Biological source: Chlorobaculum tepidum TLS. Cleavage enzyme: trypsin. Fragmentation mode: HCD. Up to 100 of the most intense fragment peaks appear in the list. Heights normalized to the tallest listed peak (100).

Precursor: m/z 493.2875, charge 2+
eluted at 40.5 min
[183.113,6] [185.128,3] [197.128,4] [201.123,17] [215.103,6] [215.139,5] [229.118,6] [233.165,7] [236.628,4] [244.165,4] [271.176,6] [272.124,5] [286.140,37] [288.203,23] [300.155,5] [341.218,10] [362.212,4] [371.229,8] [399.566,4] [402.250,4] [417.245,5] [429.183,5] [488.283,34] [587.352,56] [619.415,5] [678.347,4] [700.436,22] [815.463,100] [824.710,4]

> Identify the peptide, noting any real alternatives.
1. AVDIVAELR, 99%

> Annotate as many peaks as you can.
y2 (288.203); y3 (417.245); y4 (488.283); y5 (587.352); y6 (700.436); y7 (815.463); b3 (286.140); y2-NH3 (271.176); internal DI-CO (201.123); internal VD (215.103); internal DI (229.118); internal VAE (300.155)